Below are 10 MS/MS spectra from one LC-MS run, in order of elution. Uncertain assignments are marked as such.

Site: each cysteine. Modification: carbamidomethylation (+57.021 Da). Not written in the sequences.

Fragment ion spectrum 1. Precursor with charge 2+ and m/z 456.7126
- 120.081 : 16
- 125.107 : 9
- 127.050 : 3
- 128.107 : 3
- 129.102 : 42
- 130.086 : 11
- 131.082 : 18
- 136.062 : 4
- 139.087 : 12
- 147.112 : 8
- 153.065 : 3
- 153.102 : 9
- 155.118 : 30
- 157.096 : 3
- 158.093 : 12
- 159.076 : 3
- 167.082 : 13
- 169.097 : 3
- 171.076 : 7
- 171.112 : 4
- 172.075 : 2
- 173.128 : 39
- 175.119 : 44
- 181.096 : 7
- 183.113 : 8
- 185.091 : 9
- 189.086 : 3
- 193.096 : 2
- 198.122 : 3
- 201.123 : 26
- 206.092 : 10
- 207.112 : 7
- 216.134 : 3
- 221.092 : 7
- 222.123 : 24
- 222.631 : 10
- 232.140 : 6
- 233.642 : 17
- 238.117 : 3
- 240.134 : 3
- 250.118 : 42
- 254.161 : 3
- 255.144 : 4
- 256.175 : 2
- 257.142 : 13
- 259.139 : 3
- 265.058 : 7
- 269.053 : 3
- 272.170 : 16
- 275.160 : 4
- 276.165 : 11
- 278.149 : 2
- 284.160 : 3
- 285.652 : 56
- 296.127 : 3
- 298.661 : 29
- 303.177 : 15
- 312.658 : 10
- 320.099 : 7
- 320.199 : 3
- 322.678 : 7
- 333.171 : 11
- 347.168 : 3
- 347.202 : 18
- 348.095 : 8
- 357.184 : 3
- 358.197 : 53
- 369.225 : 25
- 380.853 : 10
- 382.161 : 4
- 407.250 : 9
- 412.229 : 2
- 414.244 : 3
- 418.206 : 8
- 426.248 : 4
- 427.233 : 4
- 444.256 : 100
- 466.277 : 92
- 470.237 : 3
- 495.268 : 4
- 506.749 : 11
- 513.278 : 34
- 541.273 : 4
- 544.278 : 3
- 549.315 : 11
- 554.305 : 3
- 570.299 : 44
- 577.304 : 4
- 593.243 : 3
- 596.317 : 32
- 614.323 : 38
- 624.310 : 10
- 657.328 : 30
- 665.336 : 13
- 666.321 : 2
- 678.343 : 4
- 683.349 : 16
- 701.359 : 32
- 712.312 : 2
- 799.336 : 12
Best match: LSTS(+79.97)PATR
Probability correct: 0.99
Modifications: phosphorylation on S4; Calculated mass: 911.4114 Da; Bonds covered: 6 of 7; Source protein: Transcription factor 20 (Tcf20, Q9EPQ8)
Marked peaks:
y1: 175.119
y2: 276.165
y3: 347.202
y4: 444.256
y4++: 222.631
y6: 712.312
y7: 799.336
b2: 201.123
y1-NH3: 158.093
y2-NH3: 259.139
y4-H2O: 426.248
y4-NH3: 427.233
y5-H3PO4: 513.278
y5-H2O: 593.243
y5-H3PO4++: 257.142
y6-H3PO4: 614.323
y7-H3PO4: 701.359
b2-H2O: 183.113
b3-H2O: 284.160
a2: 173.128

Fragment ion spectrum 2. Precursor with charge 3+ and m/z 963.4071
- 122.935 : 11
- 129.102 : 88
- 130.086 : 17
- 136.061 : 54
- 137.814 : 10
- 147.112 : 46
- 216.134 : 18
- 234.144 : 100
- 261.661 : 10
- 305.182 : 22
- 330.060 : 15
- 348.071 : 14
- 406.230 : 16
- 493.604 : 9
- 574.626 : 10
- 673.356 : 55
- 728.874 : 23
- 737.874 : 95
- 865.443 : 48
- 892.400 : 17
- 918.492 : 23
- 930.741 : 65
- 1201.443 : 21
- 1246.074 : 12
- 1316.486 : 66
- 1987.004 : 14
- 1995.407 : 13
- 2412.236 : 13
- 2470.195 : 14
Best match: DS(+79.97)PSSSEDREEDEPSSRPVTSQTASK
Probability correct: 0.30
Also possible: DSPS(+79.97)SSEDREEDEPSSRPVTSQTASK (prob. 0.25); DSPSS(+79.97)SEDREEDEPSSRPVTSQTASK (prob. 0.15); DSPSSS(+79.97)EDREEDEPSSRPVTSQTASK (prob. 0.15)
Source protein: Torsin-1A-interacting protein 1 (Tor1aip1, Q921T2)
Marked peaks (best match):
y1: 147.112
y2: 234.144
y3: 305.182
y4: 406.230
y9: 918.492
y13++: 673.356
y14++: 737.874
y1-H2O: 129.102
y1-NH3: 130.086
y2-H2O: 216.134
y14-H2O++: 728.874
y23-H2O++: 1246.074
b11-H3PO4: 1201.443
b12-H3PO4: 1316.486
parent-H3PO4+++: 930.741

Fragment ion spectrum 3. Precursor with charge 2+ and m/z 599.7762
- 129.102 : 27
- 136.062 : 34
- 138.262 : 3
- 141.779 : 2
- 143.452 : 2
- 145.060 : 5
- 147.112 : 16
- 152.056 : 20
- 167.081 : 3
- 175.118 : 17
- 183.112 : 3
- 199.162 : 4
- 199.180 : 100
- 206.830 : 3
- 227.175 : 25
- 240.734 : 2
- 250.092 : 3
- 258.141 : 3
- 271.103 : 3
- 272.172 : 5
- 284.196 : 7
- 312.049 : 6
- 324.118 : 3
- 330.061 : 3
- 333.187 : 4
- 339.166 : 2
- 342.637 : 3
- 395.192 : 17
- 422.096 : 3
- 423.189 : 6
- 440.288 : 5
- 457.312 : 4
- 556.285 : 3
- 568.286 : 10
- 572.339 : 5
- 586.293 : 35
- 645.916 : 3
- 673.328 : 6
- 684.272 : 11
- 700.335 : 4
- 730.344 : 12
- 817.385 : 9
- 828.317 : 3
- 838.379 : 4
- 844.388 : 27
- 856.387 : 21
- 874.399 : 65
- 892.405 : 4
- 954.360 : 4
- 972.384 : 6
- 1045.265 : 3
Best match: LLGSGSPS(+79.97)SSAR
Probability correct: 0.50
Also possible: LLGSGSPSS(+79.97)SAR (prob. 0.45)
Source protein: Peripherin (Prph, P15331)
Marked peaks (best match):
y1: 175.118
y3: 333.187
y6: 684.272
y6++: 342.637
y8: 828.317
y10: 972.384
b2: 227.175
b3: 284.196
y6-H3PO4: 586.293
y7-H3PO4: 673.328
y8-H3PO4: 730.344
y9-H3PO4: 817.385
y10-H3PO4: 874.399
y10-H2O: 954.360
a2: 199.180
int. GS: 145.060

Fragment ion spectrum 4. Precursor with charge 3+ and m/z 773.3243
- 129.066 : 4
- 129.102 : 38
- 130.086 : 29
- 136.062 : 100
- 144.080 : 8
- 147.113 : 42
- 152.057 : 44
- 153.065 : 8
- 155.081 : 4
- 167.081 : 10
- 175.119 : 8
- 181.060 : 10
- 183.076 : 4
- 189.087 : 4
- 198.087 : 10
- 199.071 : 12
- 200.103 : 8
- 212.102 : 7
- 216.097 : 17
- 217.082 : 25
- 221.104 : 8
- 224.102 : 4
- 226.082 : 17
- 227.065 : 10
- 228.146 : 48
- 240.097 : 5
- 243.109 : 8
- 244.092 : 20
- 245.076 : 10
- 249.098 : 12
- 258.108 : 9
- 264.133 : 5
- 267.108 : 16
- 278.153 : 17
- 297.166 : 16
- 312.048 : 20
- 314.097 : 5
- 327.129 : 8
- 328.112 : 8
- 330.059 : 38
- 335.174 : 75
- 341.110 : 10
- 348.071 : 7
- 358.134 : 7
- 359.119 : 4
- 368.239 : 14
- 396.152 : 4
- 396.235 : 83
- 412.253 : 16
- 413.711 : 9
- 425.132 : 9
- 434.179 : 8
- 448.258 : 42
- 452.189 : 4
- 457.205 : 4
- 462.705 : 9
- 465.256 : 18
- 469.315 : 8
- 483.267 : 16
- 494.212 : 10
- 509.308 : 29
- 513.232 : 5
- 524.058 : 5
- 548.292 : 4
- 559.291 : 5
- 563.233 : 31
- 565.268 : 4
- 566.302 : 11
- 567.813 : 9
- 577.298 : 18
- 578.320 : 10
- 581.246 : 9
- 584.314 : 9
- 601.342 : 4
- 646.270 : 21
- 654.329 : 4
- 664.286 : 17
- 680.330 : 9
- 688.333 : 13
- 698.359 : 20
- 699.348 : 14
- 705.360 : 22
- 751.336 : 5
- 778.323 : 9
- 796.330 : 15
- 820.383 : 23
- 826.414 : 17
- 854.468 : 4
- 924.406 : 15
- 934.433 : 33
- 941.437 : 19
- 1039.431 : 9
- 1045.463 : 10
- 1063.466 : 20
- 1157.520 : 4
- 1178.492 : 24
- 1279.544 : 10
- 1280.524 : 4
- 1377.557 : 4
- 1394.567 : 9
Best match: RAS(+79.97)VSTNQDTDENDQELGMK
Probability correct: 0.99
Modifications: phosphorylation on S3; Calculated mass: 2316.9529 Da; Bonds covered: 16 of 19; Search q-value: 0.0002; Source protein: 182 kDa tankyrase-1-binding protein (Tnks1bp1, P58871)
Marked peaks:
y1: 147.113
y2: 278.153
y3: 335.174
y4: 448.258
y5: 577.298
y6: 705.360
y7: 820.383
y8: 934.433
y9: 1063.466
y10: 1178.492
y11: 1279.544
y12: 1394.567
b2: 228.146
b4: 494.212
b5: 581.246
b7: 796.330
b8: 924.406
b8++: 462.705
b9: 1039.431
y1-H2O: 129.102
y1-NH3: 130.086
y5-H2O: 559.291
y6-NH3: 688.333
y9-H2O: 1045.463
y12-NH3: 1377.557
b3-H3PO4: 297.166
b4-H3PO4: 396.235
b5-H3PO4: 483.267
b5-H2O: 563.233
b6-H3PO4: 584.314
b6-H2O: 664.286
b7-H3PO4: 698.359
b7-H2O: 778.323
b8-H3PO4: 826.414
b8-H3PO4++: 413.711
b9-H3PO4: 941.437
b11-H3PO4: 1157.520
int. ST: 189.087
int. TN-H2O: 198.087
int. DT-H2O: 199.071
int. TN: 216.097
int. DT: 217.082
int. DE-H2O: 227.065
int. QE-H2O: 240.097
int. NQ: 243.109
int. QD: 244.092
int. DE: 245.076
int. QE: 258.108
int. DEN-H2O: 341.110
int. NQD: 358.134
int. DEN: 359.119

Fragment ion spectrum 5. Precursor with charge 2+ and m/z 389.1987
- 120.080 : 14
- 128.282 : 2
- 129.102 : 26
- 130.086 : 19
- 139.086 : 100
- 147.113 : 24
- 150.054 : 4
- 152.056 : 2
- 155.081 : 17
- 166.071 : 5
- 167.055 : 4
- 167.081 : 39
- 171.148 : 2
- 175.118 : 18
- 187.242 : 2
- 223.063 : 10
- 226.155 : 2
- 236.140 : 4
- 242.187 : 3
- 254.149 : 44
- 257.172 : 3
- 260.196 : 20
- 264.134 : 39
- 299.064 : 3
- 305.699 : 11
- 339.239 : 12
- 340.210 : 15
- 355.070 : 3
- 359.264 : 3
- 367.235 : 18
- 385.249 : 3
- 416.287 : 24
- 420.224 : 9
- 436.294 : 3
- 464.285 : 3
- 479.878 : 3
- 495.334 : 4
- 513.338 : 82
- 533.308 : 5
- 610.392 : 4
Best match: S(+79.97)PPGVLK
Probability correct: 0.99
Modifications: phosphorylation on S1; Calculated mass: 776.3834 Da; Bonds covered: 6 of 6; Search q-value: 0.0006; Source protein: TRAF-type zinc finger domain-containing protein 1 (Trafd1, Q3UDK1)
Marked peaks:
y1: 147.113
y2: 260.196
y3: 359.264
y4: 416.287
y5: 513.338
y5++: 257.172
y6: 610.392
y6++: 305.699
y1-H2O: 129.102
y1-NH3: 130.086
y2-H2O: 242.187
b2-H3PO4: 167.081
b3-H3PO4: 264.134
b5-H3PO4: 420.224
b6-H3PO4: 533.308
parent-H3PO4++: 340.210
int. PG: 155.081
int. PGV: 254.149
int. PGVL: 367.235
int. PPGVL: 464.285

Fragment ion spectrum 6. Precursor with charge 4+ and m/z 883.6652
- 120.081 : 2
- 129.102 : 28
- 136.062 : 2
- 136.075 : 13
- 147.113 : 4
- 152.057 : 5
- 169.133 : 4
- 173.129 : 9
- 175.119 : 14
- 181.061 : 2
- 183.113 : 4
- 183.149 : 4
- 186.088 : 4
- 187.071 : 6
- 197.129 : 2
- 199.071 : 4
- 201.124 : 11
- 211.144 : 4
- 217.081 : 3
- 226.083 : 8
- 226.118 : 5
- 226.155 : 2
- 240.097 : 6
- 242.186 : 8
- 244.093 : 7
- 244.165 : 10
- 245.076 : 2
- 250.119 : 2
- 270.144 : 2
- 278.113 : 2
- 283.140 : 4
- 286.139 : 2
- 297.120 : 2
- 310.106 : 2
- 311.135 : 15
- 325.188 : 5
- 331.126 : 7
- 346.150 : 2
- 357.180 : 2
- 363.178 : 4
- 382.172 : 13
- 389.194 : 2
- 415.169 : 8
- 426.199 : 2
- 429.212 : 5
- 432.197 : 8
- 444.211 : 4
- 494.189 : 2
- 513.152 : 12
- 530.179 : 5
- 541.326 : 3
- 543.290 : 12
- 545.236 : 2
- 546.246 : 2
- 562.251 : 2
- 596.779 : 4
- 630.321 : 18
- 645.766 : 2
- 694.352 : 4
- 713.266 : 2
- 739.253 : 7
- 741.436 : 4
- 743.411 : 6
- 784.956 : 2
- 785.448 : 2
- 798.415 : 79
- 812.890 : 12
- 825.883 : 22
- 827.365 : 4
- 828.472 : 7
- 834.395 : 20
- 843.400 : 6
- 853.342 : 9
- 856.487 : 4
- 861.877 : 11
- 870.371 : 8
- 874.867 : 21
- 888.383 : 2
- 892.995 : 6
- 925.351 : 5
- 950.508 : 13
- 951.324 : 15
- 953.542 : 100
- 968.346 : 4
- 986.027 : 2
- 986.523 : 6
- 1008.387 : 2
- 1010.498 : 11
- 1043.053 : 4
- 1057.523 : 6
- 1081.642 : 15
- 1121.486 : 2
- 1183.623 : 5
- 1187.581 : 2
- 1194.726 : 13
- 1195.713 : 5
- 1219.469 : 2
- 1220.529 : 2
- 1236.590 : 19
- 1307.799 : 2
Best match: ISENYS(+79.97)DKSDVENADESSSSILKPLISPAAER
Probability correct: 0.50
Also possible: ISENYSDKS(+79.97)DVENADESSSSILKPLISPAAER (prob. 0.40)
Source protein: Electrogenic sodium bicarbonate cotransporter 1 (Slc4a4, O88343)
Marked peaks (best match):
y1: 175.119
y5: 543.290
y6: 630.321
y7: 743.411
y8: 856.487
y9: 953.542
y10: 1081.642
y10++: 541.326
y11: 1194.726
y12: 1307.799
y14++: 741.436
y15++: 784.956
y16++: 828.472
y17++: 892.995
y18++: 950.508
y19++: 986.027
y20++: 1043.053
b2: 201.124
b4: 444.211
b10: 1219.469
y4-NH3: 429.212
b2-H2O: 183.113
b4-H2O: 426.199
b10-H3PO4: 1121.486
a2: 173.129
int. SEN: 331.126
int. SENY: 494.189
immonium Y: 136.075

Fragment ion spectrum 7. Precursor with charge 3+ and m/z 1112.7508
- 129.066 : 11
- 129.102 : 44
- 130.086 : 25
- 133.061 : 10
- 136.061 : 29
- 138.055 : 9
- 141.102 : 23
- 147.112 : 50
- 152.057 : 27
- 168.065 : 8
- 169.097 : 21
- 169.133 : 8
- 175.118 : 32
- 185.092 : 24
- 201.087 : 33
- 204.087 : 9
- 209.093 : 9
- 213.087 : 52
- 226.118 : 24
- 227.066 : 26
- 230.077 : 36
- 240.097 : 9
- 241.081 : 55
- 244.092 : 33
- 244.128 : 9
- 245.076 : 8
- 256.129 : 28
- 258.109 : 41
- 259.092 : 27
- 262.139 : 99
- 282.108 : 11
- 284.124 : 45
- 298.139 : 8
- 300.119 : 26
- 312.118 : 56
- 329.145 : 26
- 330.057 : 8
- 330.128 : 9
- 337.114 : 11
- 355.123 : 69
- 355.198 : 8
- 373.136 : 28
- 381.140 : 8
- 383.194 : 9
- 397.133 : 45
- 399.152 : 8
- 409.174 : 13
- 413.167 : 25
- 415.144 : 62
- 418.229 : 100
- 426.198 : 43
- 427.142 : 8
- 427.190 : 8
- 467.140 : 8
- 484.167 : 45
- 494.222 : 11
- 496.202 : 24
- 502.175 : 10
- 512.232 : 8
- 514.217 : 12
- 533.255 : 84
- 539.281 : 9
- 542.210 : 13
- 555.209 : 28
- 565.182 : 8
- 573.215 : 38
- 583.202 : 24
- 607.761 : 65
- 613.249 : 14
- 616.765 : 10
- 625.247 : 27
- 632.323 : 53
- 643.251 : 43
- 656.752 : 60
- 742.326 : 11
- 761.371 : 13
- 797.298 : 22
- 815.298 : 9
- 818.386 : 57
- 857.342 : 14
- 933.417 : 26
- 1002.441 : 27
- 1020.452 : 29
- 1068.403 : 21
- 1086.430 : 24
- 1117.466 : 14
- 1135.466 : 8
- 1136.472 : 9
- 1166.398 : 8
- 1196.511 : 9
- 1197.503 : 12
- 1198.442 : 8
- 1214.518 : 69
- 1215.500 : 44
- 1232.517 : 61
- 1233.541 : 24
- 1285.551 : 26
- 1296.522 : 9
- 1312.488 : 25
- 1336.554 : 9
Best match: EDQEAPDSDVEVDS(+79.97)VEEAPDS(+79.97)DGEVDGVDK
Probability correct: 0.75
Also possible: EDQEAPDS(+79.97)DVEVDSVEEAPDS(+79.97)DGEVDGVDK (prob. 0.20)
Source protein: Acidic leucine-rich nuclear phosphoprotein 32 family member B (Anp32b, Q9EST5)
Marked peaks (best match):
y1: 147.112
y2: 262.139
y4: 418.229
y5: 533.255
y6: 632.323
y7: 761.371
y8: 818.386
y9: 933.417
y12: 1312.488
y12++: 656.752
b2: 245.076
b3: 373.136
b4: 502.175
b5: 573.215
b10: 1086.430
y1-H2O: 129.102
y1-NH3: 130.086
y2-H2O: 244.128
y10-H3PO4: 1002.441
y11-H3PO4: 1117.466
y12-H3PO4: 1214.518
y12-H3PO4++: 607.761
y13-H3PO4: 1285.551
b2-H2O: 227.066
b3-H2O: 355.123
b4-H2O: 484.167
b5-H2O: 555.209
b10-H2O: 1068.403
b11-NH3: 1198.442
b12-H2O: 1296.522
int. AP-CO: 141.102
int. AP: 169.097
int. PD-CO: 185.092
int. EA: 201.087
int. PD: 213.087
int. QE-H2O: 240.097
int. EE-H2O: 241.081
int. DQ: 244.092
int. QE: 258.109
int. EE: 259.092
int. PDS-H2O: 282.108
int. APD: 284.124
int. EAP: 298.139
int. PDS: 300.119
int. EEA-H2O: 312.118
int. QEA: 329.145
int. EEA: 330.128
int. EAPD: 413.167
int. PDSD: 415.144
int. QEAP: 426.198
int. PDSDVE: 643.251

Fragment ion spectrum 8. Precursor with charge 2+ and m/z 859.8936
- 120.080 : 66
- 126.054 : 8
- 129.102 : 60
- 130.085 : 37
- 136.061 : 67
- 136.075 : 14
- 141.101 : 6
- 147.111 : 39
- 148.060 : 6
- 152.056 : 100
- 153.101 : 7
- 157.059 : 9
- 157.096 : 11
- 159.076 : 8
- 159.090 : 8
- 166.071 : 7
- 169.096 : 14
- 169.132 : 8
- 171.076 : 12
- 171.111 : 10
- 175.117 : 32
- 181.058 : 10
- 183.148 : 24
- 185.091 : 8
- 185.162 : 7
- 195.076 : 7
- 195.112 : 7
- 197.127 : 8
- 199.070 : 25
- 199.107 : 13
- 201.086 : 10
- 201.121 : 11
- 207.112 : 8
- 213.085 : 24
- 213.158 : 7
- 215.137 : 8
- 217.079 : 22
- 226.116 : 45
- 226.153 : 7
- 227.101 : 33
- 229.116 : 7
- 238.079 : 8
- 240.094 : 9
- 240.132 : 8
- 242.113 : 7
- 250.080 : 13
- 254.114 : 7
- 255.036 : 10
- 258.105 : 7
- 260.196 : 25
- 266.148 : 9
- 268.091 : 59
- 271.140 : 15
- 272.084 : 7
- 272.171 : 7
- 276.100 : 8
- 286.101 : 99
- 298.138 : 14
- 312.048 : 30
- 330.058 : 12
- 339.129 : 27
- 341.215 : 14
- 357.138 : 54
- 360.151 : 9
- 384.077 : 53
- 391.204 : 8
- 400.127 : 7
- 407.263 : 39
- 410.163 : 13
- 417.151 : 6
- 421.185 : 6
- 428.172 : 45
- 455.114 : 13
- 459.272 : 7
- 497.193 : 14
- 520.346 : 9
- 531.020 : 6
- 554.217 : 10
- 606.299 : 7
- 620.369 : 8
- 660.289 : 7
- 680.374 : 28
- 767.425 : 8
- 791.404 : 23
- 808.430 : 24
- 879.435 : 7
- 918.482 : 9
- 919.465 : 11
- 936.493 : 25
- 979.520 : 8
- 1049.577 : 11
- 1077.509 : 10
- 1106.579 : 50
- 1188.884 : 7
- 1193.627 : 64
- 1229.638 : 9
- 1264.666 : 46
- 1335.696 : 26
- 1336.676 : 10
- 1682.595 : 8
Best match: SS(+79.97)EAASGIQQCLFLK
Probability correct: 0.70
Also possible: S(+79.97)SEAASGIQQCLFLK (prob. 0.25)
Source protein: E3 ubiquitin-protein ligase TRIM32 (Trim32, Q8CH72)
Marked peaks (best match):
y1: 147.111
y2: 260.196
y3: 407.263
y4: 520.346
y5: 680.374
y6: 808.430
y7: 936.493
y8: 1049.577
y9: 1106.579
y10: 1193.627
y11: 1264.666
y12: 1335.696
b2: 255.036
b3: 384.077
b4: 455.114
y1-H2O: 129.102
y1-NH3: 130.085
y6-NH3: 791.404
y7-NH3: 919.465
b2-H3PO4: 157.059
b3-H3PO4: 286.101
b4-H3PO4: 357.138
b5-H3PO4: 428.172
int. QQC: 417.151
int. CLF: 421.185
immonium F: 120.080

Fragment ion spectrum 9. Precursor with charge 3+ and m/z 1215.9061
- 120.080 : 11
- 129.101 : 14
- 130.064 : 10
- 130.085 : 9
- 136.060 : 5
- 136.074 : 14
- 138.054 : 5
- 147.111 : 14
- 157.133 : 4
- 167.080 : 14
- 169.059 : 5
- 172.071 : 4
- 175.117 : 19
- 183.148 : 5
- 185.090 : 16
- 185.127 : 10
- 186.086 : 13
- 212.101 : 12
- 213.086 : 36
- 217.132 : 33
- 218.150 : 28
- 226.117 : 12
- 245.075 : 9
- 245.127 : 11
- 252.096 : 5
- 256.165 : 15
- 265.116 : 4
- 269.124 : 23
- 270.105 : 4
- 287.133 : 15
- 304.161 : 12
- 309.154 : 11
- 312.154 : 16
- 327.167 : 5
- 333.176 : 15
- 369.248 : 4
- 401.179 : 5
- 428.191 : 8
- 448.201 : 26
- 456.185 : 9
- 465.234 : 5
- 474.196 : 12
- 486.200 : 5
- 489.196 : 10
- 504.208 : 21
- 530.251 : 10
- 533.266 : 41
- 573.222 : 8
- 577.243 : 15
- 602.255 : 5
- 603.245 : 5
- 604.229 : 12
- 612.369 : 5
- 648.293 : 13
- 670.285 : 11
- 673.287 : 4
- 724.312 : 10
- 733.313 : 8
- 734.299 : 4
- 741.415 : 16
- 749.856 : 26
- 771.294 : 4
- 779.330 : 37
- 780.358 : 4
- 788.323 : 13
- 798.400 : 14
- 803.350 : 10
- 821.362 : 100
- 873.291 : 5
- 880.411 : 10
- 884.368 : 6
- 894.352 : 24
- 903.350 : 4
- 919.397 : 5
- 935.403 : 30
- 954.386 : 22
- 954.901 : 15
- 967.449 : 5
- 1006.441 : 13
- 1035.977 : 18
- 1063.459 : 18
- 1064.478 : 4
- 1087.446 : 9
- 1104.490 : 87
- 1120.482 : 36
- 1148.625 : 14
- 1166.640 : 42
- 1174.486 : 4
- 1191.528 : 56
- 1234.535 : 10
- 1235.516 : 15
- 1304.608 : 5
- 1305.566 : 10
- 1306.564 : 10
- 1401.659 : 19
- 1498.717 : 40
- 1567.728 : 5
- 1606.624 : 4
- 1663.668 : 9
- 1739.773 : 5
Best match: LAALKDEPQTVPDVPSFGDS(+79.97)PPLSPIDMDTQER
Probability correct: 0.90
Also possible: LAALKDEPQTVPDVPS(+79.97)FGDSPPLSPIDMDTQER (prob. 0.10)
Modifications: phosphorylation on S20; Calculated mass: 3644.6957 Da; Bonds covered: 18 of 32; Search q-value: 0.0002; Source protein: Transcription factor JunD (Jund, P15066)
Marked peaks (best match):
y1: 175.117
y2: 304.161
y4: 533.266
y5: 648.293
y6: 779.330
y7: 894.352
y9: 1104.490
y10: 1191.528
y11: 1304.608
y12: 1401.659
y13: 1498.717
y13++: 749.856
y16++: 919.397
b2: 185.127
b3: 256.165
b4: 369.248
b6: 612.369
b7: 741.415
b11: 1166.640
y2-NH3: 287.133
y10-NH3: 1174.486
y14-H3PO4: 1567.728
y16-H3PO4: 1739.773
y19-H3PO4++: 1035.977
b11-H2O: 1148.625
a2: 157.133
int. PQT-H2O: 309.154
int. VPD: 312.154
int. PQT: 327.167
int. PSFGD: 504.208
int. PIDMDT: 673.287
immonium F: 120.080

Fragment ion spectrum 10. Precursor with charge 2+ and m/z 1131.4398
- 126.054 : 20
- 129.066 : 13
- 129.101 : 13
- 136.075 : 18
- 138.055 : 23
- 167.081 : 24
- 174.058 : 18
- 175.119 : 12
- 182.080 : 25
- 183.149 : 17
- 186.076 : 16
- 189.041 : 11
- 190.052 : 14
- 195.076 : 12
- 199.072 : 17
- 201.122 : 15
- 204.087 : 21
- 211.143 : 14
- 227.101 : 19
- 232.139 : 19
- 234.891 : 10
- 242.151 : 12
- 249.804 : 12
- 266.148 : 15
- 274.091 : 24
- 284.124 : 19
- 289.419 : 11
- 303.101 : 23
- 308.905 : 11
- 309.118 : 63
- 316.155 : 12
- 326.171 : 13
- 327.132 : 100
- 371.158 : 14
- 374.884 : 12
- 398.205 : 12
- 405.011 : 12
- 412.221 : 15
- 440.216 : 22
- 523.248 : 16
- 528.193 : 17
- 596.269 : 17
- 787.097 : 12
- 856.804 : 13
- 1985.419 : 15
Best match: (-17.03)-QSQIQNQQSSDLDSDVEDY(+79.97)
Probability correct: 0.15
Also possible: (-17.03)-QSQIQNQQSSDLDS(+79.97)DVEDY (prob. 0.15); (-17.03)-QSQIQNQQS(+79.97)SDLDSDVEDY (prob. 0.15); (-17.03)-QSQIQNQQSS(+79.97)DLDSDVEDY (prob. 0.15)
Marked peaks (best match):
b2: 199.072
b3: 327.132
b4: 440.216
b3-H2O: 309.118
a4: 412.221
immonium Y: 136.075

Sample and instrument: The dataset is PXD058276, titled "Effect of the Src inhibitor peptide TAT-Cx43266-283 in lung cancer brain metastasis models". This one is from Mus musculus. Conditions of this sample: extract: phosphopeptides (titanium dioxide enrichment). Proteins were digested with trypsin. Spectrometer: Q Exactive.